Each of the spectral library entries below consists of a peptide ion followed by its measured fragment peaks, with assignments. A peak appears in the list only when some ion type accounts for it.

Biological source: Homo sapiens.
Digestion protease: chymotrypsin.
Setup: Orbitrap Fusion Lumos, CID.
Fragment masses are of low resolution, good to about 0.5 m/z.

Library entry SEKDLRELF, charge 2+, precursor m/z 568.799
189.08 | 5.7 "a2"
217.08 | 11.0 "b2"
279.25 | 4.0 "y2"
327.29 | 2.5 "b3-H2O"
345.16 | 3.6 "b3"
442.23 | 5.4 "b4-H2O"
460.16 | 27.9 "b4"
460.79 | 96.2 "y7^2+"
486.49 | 100.0 "b8^2+"
525.54 | 9.7 "y8^2+"
560.02 | 24.2 "prec-H2O^2+"
564.34 | 9.6 "y4"
573.44 | 2.7 "b5"
677.46 | 52.9 "y5"
678.45 | 21.7 "y5 13C"
729.40 | 9.3 "b6"
730.30 | 3.5 "b6 13C"
792.51 | 79.4 "y6"
793.46 | 31.6 "y6 13C"
858.46 | 11.7 "b7"
859.48 | 4.4 "b7 13C"
920.60 | 25.2 "y7"
921.58 | 12.9 "y7 13C"
971.54 | 12.4 "b8"
972.60 | 6.5 "b8 13C"
P(correct): 0.99

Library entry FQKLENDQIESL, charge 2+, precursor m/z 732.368
646.46 | 42.8 "b5"
666.78 | 100.0 "b11^2+"
704.52 | 36.6 "y6"
723.39 | 77.5 "prec-H2O^2+"
818.49 | 24.4 "y7"
1003.54 | 24.8 "b8"
1116.61 | 56.1 "b9"
1117.66 | 36.4 "b9 13C"
1188.69 | 28.2 "y10"
1245.65 | 35.4 "b10"
P(correct): 0.99

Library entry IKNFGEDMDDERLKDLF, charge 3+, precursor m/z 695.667
460.98 | 21.0 "y7^2+"
518.34 | 4.5 "y8^2+"
635.53 | 5.2 "y5"
658.34 | 29.6 "y16^3+"
792.07 | 21.6 "y13^2+"
804.48 | 5.7 "b7"
846.69 | 8.4 "b14^2+"
865.65 | 19.5 "y14^2+"
904.17 | 11.9 "b15^2+"
922.69 | 100.0 "y15^2+"
960.76 | 11.3 "b16^2+"
986.68 | 4.5 "y16^2+"
1165.56 | 7.7 "b10"
1166.50 | 4.6 "b10 13C"
P(correct): 0.99

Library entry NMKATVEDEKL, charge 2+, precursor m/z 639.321
371.27 | 31.7 "y3-H2O"
389.29 | 50.0 "y3"
445.28 | 23.2 "b4"
504.34 | 28.7 "y4"
517.03 | 63.1 "y9^2+"
546.26 | 20.8 "b5"
582.66 | 59.8 "y10^2+"
617.40 | 29.0 "a6"
630.29 | 62.9 "prec-H2O^2+"
645.37 | 19.2 "b6"
732.47 | 23.1 "y6"
774.47 | 26.1 "b7"
833.50 | 43.7 "y7"
889.49 | 100.0 "b8"
890.47 | 45.7 "b8 13C"
904.50 | 93.8 "y8"
905.52 | 39.3 "y8 13C"
1018.49 | 67.9 "b9"
1019.48 | 35.9 "b9 13C"
1032.61 | 36.3 "y9"
P(correct): 0.99

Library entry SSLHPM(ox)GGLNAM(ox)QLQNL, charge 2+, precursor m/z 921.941
356.33 | 15.2 "y3-H2O"
374.31 | 16.4 "y3"
425.37 | 18.7 "b4"
487.47 | 10.4 "y4"
615.48 | 17.3 "y5"
669.45 | 12.9 "b6"
762.46 | 20.0 "y6"
799.47 | 99.6 "b15^2+"
833.57 | 18.2 "y7"
856.42 | 80.7 "b16^2+"
896.54 | 49.5 "b9"
897.54 | 12.5 "b9 13C"
947.55 | 15.7 "y8"
1010.56 | 35.5 "b10"
1011.52 | 14.5 "b10 13C"
1081.59 | 46.5 "b11"
1082.58 | 20.0 "b11 13C"
1174.65 | 11.0 "y11"
1228.63 | 59.8 "b12"
1229.62 | 25.9 "b12 13C"
1356.68 | 53.5 "b13"
1357.68 | 28.7 "b13 13C"
1418.73 | 36.7 "y13"
1419.71 | 21.4 "y13 13C"
1469.77 | 100.0 "b14"
1470.72 | 61.5 "b14 13C"
P(correct): 0.99